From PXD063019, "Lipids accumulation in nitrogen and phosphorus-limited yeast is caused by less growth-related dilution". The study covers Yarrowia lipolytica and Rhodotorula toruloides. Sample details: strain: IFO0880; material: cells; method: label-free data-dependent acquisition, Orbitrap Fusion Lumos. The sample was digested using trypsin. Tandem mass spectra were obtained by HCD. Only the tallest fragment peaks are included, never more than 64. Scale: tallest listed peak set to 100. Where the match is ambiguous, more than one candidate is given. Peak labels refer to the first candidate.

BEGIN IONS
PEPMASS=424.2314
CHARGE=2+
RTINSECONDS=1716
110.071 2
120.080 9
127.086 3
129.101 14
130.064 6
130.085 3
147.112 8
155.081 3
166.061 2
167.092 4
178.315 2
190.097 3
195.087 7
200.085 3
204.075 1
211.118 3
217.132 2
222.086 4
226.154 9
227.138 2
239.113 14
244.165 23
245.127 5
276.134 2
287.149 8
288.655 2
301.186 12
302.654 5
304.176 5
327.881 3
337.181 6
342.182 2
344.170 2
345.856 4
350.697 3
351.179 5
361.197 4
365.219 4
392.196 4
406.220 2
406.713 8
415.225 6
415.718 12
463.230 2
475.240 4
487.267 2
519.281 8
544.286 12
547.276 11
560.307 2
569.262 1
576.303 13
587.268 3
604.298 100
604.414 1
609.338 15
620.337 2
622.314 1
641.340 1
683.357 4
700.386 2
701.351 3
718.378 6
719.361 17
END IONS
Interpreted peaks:
imm. F	120.08
int. GP-CO	127.09
y1-H2O	129.10
y1-NH3	130.09
y1	147.11
int. GP	155.08
y2-H2O	226.15
y2-NH3	227.14
y2	244.17
b2-NH3	287.15
y3	301.19
b5++	302.65
b2	304.18
y6-NH3++	342.18
b3-NH3	344.17
y6++	350.70
b6++	351.18
b3	361.20
precursor-H2O++	415.23
precursor-NH3++	415.72
y4	487.27
a4	519.28
y5	544.29
b4	547.28
a5	576.30
b5-NH3	587.27
b5	604.30
y6-NH3	683.36
y6	700.39
b6	701.35
Interpretation: FRGWGPK
Certainty: 0.99
Elemental formula: C41H58N12O8
Theoretical neutral mass: 846.4501 Da
Intensity explained: 67%
Bonds covered: 6 of 6
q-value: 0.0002
Precursor neutral mass: 846.448 Da
Order not fixed by the main ion series: none